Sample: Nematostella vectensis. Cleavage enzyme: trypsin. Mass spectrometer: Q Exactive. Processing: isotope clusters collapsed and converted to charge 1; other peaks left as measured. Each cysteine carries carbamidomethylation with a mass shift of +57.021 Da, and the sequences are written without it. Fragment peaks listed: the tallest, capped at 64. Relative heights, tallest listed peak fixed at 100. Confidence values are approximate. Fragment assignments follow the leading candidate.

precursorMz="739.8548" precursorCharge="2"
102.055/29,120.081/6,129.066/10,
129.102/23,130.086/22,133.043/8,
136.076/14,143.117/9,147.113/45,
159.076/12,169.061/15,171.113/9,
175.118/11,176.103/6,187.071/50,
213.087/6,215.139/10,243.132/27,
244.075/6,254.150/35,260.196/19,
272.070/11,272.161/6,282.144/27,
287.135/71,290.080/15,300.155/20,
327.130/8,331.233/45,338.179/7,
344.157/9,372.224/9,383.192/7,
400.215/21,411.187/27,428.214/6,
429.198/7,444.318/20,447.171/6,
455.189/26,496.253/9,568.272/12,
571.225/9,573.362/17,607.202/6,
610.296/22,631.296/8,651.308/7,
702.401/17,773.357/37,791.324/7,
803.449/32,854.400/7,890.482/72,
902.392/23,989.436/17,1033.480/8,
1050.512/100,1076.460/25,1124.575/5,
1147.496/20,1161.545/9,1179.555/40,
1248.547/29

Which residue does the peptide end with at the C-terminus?
Lysine, written K.

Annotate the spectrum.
{"147.113": "y1", "260.196": "y2", "331.233": "y3", "444.318": "y4", "573.362": "y5", "702.401": "y6", "803.449": "y7", "890.482": "y8", "1050.512": "y9", "1179.555": "y10", "187.071": "b2", "300.155": "b3", "429.198": "b4", "129.102": "y1-H2O", "130.086": "y1-NH3", "1033.480": "y9-NH3", "1161.545": "y10-H2O", "169.061": "b2-H2O", "282.144": "b3-H2O", "411.187": "b4-H2O", "102.055": "a1", "159.076": "a2", "272.161": "a3", "143.117": "internal GL-CO", "171.113": "internal GL", "215.139": "internal LE-CO", "243.132": "internal LE", "272.070": "internal EC-H2O", "290.080": "internal EC", "447.171": "internal STEE", "133.043": "C(cam) immonium"}

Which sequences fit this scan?
1. EGLECSTEEIAIK: very high, 99%

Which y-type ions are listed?
y1, y2, y3, y4, y5, y6, y7, y8, y9 and y10.